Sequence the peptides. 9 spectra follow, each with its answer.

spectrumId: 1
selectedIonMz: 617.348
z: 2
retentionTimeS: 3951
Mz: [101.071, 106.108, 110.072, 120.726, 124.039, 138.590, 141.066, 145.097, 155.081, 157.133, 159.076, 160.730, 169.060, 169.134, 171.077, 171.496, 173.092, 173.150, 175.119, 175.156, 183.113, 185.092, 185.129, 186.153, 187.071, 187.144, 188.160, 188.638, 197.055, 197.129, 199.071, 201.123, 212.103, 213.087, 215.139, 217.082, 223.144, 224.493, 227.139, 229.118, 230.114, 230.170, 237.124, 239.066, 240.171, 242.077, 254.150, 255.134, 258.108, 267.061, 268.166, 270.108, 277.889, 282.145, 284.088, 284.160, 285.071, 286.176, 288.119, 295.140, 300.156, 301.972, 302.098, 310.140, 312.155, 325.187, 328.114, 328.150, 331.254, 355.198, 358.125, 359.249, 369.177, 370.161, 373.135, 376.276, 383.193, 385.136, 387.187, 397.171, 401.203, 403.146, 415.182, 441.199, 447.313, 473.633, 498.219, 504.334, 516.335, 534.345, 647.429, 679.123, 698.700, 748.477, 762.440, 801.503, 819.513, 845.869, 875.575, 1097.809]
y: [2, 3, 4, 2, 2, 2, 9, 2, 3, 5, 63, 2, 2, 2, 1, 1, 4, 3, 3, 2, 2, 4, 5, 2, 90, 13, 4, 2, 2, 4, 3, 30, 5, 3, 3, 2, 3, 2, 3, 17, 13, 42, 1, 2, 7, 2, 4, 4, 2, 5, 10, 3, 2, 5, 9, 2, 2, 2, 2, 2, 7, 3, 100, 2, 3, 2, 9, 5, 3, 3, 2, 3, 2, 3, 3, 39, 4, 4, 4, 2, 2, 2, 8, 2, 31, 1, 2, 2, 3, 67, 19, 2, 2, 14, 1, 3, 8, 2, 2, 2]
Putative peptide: DADLATISAK[TMT6plex] (almost certain, 99%)
Modified residues: a TMT 6/10/11-plex tag on K10 | Elemental formula: C50[13C]4H93N12[15N]O19 | Protein: LD45195p (Non2, Q9VZY0)
Peak assignments:
ion	m/z
y1	376.276
y2	447.313
y3	534.345
y4	647.429
y5	748.477
y6	819.513
b2	187.071
b3	302.098
b4	415.182
y1-NH3	359.249
y3-H2O	516.335
y6-H2O	801.503
b2-H2O	169.060
b3-H2O	284.088
b4-H2O	397.171
a2	159.076
a4	387.187
internal-AT-CO	145.097
internal-AT-H2O	155.081
internal-LA-CO	157.133
internal-AT	173.092
internal-IS-H2O	183.113
internal-LA	185.129
internal-TI-CO	187.144
internal-TI-H2O	197.129
internal-IS	201.123
internal-TI	215.139
internal-DL	229.118
internal-LAT-H2O	268.166
internal-LAT	286.176
internal-ADL	300.156
internal-DLAT	401.203
intact tag	230.170

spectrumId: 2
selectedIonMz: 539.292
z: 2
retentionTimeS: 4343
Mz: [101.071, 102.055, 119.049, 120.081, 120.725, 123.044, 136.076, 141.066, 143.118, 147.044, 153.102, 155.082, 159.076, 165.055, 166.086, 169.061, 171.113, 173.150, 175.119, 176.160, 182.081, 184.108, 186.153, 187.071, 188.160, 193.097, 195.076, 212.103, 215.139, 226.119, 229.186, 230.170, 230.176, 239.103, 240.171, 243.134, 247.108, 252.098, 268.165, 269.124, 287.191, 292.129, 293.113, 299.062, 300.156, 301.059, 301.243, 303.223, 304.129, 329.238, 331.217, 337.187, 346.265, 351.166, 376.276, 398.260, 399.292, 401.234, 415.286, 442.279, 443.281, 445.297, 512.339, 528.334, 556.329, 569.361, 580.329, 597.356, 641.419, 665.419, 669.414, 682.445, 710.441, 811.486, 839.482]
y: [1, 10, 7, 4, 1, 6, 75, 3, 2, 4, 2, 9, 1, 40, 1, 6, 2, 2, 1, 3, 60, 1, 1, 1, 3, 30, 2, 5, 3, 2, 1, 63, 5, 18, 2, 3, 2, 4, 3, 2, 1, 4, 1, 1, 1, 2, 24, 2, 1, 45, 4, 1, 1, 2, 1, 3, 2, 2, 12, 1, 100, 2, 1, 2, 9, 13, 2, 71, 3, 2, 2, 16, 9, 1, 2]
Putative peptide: [TMT6plex]-VNPGLEGY (almost certain, 98%)
Modified residues: a TMT 6/10/11-plex tag on the N-terminus | Elemental formula: C46[13C]4H77N10[15N]O15 | Protein: DNA replication licensing factor Mcm5 (Mcm5, Q9VGW6)
Peak assignments:
ion	m/z
y1	182.081
y2	239.103
b1	329.238
b2	443.281
b4	597.356
b5	710.441
b6	839.482
b4-NH3	580.329
a1	301.243
a2	415.286
a3	512.339
a4	569.361
a5	682.445
a6	811.486
internal-GL-CO	143.118
internal-PG	155.082
internal-EG-CO	159.076
internal-EG-H2O	169.061
internal-GL	171.113
internal-NP-CO	184.108
internal-EG	187.071
internal-NP	212.103
internal-LE-CO	215.139
internal-LE	243.134
internal-PGL	268.165
internal-NPG	269.124
internal-GLE	300.156
immonium E	102.055
immonium Y	136.076
intact tag	230.170

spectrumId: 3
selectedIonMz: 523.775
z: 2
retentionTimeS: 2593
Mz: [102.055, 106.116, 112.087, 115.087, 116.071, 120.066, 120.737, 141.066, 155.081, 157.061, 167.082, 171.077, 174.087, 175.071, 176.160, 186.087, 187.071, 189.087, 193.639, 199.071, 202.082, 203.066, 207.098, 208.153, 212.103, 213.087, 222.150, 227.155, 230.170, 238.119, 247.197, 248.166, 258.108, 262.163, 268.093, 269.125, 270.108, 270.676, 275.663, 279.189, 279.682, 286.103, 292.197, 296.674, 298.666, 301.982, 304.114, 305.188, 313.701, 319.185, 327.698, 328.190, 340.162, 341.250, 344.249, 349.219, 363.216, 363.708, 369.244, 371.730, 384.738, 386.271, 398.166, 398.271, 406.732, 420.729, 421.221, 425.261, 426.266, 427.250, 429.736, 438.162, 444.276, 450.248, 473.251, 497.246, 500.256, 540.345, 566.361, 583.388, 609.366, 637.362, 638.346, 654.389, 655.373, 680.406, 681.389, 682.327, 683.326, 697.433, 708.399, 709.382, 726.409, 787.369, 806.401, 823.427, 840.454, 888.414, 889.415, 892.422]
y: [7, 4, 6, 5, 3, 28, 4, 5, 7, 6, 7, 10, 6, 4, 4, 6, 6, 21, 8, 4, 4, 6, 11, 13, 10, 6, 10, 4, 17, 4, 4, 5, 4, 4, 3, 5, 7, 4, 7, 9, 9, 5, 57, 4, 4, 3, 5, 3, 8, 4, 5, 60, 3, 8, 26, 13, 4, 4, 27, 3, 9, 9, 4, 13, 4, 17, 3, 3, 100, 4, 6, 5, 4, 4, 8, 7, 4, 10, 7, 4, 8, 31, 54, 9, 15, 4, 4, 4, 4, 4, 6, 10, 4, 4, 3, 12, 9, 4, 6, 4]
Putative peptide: [TMT6plex]-RGPN[Deamidated]ANST (almost certain, 99%)
Modified residues: a TMT 6/10/11-plex tag on the N-terminus and deamidation on N4 | Elemental formula: C39[13C]4H72N13[15N]O16 | Protein: RH08962p (RpS30, Q7JYY0)
Peak assignments:
ion	m/z
y1	120.066
y2	207.098
b1	386.271
b3	540.345
b4	655.373
b4++	328.190
b5	726.409
b5++	363.708
b6	840.454
b6++	420.729
y1-H2O	102.055
y2-H2O	189.087
y3-NH3	304.114
b2-NH3	426.266
b4-H2O	637.362
b4-NH3	638.346
b4-H2O++	319.185
b5-H2O	708.399
b5-NH3	709.382
b6-NH3	823.427
internal-GP	155.081
internal-NS-CO	174.087
internal-AN	186.087
internal-N[Deamidated]A	187.071
internal-NS	202.082
internal-PN[Deamidated]	213.087
internal-GPN[Deamidated]	270.108
internal-PN[Deamidated]AN	398.166
immonium R-NH3	112.087
intact tag	230.170

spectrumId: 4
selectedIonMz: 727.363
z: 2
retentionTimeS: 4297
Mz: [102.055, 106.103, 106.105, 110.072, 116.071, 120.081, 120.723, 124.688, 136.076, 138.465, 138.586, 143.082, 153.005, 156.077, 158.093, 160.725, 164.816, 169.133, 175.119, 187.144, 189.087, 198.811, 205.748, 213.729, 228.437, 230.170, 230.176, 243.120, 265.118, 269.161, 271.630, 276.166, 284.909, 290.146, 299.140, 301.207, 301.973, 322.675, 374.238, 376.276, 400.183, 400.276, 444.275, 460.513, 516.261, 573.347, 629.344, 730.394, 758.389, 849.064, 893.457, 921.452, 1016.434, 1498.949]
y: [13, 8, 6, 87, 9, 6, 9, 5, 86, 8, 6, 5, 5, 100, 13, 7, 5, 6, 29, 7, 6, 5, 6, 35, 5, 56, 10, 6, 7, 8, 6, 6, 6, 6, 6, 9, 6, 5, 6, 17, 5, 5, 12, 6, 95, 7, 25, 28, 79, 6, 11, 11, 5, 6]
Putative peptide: [TMT6plex]-GNDIEYYTIH (almost certain, 99%)
Modified residues: a TMT 6/10/11-plex tag on the N-terminus | Elemental formula: C63[13C]4H97N14[15N]O21 | Protein: Glorund, isoform D (glo, A0ACD4DAT6)
Peak assignments:
ion	m/z
y1	156.077
y2	269.161
b3	516.261
b4	629.344
b5	758.389
b6	921.452
a5	730.394
a6	893.457
internal-YT	265.118
immonium E	102.055
immonium H	110.072
immonium Y	136.076
intact tag	230.170

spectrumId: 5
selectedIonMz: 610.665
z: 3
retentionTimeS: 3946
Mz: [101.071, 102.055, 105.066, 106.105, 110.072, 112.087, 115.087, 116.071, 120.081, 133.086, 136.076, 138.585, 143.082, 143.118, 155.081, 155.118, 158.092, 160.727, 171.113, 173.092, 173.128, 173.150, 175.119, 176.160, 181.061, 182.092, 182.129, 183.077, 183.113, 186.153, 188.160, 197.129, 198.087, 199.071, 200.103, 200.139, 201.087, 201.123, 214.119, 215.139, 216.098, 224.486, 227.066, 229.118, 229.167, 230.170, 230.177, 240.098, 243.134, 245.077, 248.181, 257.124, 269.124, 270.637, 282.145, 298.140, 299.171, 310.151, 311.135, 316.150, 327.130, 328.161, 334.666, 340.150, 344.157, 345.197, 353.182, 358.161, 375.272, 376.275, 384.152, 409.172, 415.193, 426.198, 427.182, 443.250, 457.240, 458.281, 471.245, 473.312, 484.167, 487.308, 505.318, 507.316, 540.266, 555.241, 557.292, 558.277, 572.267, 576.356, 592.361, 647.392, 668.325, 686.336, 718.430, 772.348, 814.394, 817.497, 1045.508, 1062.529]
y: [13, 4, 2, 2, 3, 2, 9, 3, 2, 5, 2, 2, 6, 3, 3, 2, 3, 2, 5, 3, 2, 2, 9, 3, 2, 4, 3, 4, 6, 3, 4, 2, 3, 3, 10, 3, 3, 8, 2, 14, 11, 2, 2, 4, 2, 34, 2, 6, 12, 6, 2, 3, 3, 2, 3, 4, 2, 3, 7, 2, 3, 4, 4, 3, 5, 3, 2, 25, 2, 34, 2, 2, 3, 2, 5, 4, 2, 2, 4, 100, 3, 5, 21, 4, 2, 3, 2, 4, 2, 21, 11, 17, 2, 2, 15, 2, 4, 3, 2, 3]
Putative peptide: IEDLSQQAQVAAAEK[TMT6plex] (almost certain, 99%)
Modified residues: a TMT 6/10/11-plex tag on K15 | Elemental formula: C75[13C]4H133N20[15N]O28 | Protein: Nascent polypeptide-associated complex subunit alpha (Nacalpha, Q94518)
Peak assignments:
ion	m/z
y1	376.275
y2	505.318
y3	576.356
y4	647.392
y5	718.430
y6	817.497
b2	243.134
b3	358.161
b4	471.245
b5	558.277
b6	686.336
b7	814.394
y2-H2O	487.308
b3-H2O	340.150
b5-H2O	540.266
b6-H2O	668.325
a2	215.139
a4	443.250
internal-AAA	214.119
internal-DLS-H2O	298.140
internal-AQV	299.171
internal-DLS	316.150
internal-QQA	328.161
internal-SQQ	344.157
internal-SQQA	415.193
internal-LSQQ	457.240
immonium Q	101.071
immonium E	102.055
intact tag	230.170

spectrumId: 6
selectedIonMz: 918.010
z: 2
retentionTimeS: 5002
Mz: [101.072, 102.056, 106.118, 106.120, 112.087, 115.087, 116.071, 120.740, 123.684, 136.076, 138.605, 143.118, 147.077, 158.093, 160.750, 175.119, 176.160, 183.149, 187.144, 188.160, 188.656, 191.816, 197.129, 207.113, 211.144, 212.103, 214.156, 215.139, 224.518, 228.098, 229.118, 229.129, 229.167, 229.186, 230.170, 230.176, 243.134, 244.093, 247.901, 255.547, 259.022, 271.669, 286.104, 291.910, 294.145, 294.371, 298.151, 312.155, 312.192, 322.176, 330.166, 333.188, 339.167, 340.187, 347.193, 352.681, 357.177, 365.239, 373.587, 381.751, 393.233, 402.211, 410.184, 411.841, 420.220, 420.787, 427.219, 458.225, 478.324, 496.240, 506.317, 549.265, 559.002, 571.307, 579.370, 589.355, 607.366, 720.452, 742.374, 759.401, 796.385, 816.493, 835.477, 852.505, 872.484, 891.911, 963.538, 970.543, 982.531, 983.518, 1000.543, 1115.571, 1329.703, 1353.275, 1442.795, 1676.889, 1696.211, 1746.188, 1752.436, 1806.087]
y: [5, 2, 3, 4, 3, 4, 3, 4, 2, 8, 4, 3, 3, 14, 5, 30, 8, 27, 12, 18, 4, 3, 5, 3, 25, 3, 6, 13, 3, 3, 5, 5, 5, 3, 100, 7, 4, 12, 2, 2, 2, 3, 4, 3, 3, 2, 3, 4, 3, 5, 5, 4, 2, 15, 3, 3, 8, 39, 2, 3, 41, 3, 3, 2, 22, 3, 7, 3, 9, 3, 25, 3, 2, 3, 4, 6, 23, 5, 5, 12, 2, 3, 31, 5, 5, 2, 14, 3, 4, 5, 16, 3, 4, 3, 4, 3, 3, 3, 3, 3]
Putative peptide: [TMT6plex]-YLTIDQLPLESSAR (almost certain, 99%)
Modified residues: a TMT 6/10/11-plex tag on the N-terminus | Elemental formula: C79[13C]4H136N19[15N]O26 | Protein: Bifunctional lysine-specific demethylase and histidyl-hydroxylase NO66 (NO66, Q7K4H4)
Peak assignments:
ion	m/z
y1	175.119
y3	333.188
y4	420.220
y5	549.265
y7	759.401
y8	872.484
y9	1000.543
y10	1115.571
y12	1329.703
y13	1442.795
b1	393.233
b2	506.317
b3	607.366
b4	720.452
b5	835.477
b6	963.538
y1-NH3	158.093
y2-NH3	229.129
y4-H2O	402.211
y7-NH3	742.374
y9-H2O	982.531
y9-NH3	983.518
b3-H2O	589.355
a1	365.239
a2	478.324
a3	579.370
internal-LP-CO	183.149
internal-LT-CO	187.144
internal-LT-H2O	197.129
internal-LP	211.144
internal-LT	215.139
internal-ID	229.118
internal-LE	243.134
internal-DQ	244.093
internal-TID-H2O	312.155
internal-PLE-H2O	322.176
internal-TID	330.166
internal-PLE	340.187
internal-IDQ	357.177
internal-PLES	427.219
internal-TIDQ	458.225
immonium Q	101.072
immonium E	102.056
immonium R-NH3	112.087
immonium Y	136.076
intact tag	230.170

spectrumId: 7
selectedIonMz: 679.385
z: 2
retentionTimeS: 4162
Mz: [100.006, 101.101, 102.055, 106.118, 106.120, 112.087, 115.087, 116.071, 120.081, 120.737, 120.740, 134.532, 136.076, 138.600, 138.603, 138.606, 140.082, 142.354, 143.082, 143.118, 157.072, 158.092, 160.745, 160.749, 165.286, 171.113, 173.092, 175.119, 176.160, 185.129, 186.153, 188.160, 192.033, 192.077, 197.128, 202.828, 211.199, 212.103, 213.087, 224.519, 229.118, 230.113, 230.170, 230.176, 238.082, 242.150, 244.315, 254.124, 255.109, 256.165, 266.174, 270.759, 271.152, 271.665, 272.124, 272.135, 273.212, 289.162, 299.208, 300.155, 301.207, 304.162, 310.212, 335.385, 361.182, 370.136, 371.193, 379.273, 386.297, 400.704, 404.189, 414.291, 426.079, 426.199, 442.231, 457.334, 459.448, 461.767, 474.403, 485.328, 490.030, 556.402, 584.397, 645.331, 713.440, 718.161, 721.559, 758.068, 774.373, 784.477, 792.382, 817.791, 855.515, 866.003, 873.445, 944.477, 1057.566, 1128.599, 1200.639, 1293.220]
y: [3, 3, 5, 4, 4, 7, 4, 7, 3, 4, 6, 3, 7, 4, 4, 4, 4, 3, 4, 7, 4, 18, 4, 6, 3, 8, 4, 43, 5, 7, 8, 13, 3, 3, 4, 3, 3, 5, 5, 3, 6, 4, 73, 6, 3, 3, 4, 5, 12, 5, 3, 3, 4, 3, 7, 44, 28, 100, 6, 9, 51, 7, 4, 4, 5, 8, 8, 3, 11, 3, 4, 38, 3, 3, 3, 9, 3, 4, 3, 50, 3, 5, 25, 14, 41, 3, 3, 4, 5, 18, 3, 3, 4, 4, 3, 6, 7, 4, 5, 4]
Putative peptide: [TMT6plex]-ALAVEAAVDNR (almost certain, 99%)
Modified residues: a TMT 6/10/11-plex tag on the N-terminus | Elemental formula: C55[13C]4H101N16[15N]O19
Peak assignments:
ion	m/z
y1	175.119
y2	289.162
y3	404.189
y6	645.331
y7	774.373
y8	873.445
y9	944.477
y10	1057.566
b1	301.207
b2	414.291
b3	485.328
b4	584.397
b5	713.440
b6	784.477
b7	855.515
y1-NH3	158.092
y2-H2O	271.152
y2-NH3	272.135
a1	273.212
a2	386.297
a3	457.334
a4	556.402
internal-AA-CO	115.087
internal-AA	143.082
internal-AV-CO	143.118
internal-AV	171.113
internal-LA	185.129
internal-VE	229.118
internal-AAV	242.150
internal-EAA	272.124
internal-AVE	300.155
internal-AVEA	371.193
immonium E	102.055
immonium R-NH3	112.087
intact tag	230.170

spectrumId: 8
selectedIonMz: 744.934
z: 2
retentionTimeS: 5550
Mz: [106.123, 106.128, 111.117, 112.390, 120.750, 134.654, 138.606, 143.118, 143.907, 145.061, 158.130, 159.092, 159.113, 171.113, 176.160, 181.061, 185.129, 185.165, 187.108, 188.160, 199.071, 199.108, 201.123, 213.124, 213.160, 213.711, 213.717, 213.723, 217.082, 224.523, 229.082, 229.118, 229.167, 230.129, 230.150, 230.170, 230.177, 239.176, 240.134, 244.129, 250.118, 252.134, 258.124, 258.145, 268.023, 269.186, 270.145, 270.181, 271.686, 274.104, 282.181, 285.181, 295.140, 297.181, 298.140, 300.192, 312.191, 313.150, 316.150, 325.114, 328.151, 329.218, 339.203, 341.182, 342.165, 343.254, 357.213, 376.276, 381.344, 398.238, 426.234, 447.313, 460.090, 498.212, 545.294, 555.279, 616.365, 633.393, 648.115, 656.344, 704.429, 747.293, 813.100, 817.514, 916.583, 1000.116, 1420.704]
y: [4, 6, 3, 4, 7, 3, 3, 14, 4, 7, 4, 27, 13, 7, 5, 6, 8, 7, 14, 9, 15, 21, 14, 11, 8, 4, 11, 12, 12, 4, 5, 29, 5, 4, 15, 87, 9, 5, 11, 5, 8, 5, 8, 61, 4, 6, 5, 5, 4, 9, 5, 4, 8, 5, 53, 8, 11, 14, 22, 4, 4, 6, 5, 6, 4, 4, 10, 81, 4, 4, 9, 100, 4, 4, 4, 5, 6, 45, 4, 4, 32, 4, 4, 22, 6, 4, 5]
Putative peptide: SGIVESVLAWAK[TMT6plex] (almost certain, 99%)
Modified residues: a TMT 6/10/11-plex tag on K12 | Elemental formula: C66[13C]4H114N15[15N]O19 | Protein: DNA topoisomerase 2 (Top2, P15348)
Peak assignments:
ion	m/z
y1	376.276
y2	447.313
y3	633.393
y4	704.429
y5	817.514
y6	916.583
y9++	616.365
b2	145.061
b3	258.145
b4	357.213
b3-H2O	240.134
b4-H2O	339.203
b6-H2O	555.279
a3	230.150
a4	329.218
internal-GIV	270.181
internal-SVL-H2O	282.181
internal-VES-H2O	298.140
internal-SVL	300.192
internal-VES	316.150
immonium W	159.092
intact tag	230.170

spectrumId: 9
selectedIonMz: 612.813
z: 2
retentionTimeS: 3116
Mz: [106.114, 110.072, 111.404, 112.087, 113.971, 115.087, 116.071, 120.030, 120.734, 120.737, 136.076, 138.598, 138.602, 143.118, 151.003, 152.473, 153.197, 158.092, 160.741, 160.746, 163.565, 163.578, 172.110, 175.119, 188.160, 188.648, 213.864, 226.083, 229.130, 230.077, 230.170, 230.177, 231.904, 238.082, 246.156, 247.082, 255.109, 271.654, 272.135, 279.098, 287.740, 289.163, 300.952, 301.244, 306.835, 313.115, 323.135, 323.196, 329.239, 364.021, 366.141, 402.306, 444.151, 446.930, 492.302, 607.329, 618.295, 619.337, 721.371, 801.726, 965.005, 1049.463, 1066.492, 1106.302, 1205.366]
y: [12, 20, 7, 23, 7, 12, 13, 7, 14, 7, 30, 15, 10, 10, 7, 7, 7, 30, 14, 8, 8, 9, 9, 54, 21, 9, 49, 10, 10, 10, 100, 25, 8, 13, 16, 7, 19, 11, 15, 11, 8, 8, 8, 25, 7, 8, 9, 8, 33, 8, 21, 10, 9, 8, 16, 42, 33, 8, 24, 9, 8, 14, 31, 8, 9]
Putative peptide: [TMT6plex]-VYDNSQNR (almost certain, 99%)
Modified residues: a TMT 6/10/11-plex tag on the N-terminus | Elemental formula: C48[13C]4H82N15[15N]O18 | Protein: DNA topoisomerase 2 (Top2, P15348)
Peak assignments:
ion	m/z
y1	175.119
y2	289.163
y5	618.295
b1	329.239
b2	492.302
b3	607.329
b4	721.371
y1-NH3	158.092
y2-NH3	272.135
a1	301.244
immonium R-NH3	112.087
immonium Y	136.076
intact tag	230.170

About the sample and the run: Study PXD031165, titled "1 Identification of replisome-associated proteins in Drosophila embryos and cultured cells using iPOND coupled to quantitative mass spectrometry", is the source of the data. Organism: Drosophila melanogaster. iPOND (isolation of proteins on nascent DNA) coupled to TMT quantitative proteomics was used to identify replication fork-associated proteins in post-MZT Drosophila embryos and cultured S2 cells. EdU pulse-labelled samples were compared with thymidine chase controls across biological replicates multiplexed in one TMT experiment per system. Sample conditions: material: whole embryos; time: 3-5 h after egg laying (post-MZT); extract: iPOND streptavidin pull-down of EdU-labelled nascent chromatin; multiplexed conditions: EdU pulse and thymidine chase replicates. Proteins were digested with trypsin. Spectra were acquired by HCD fragmentation.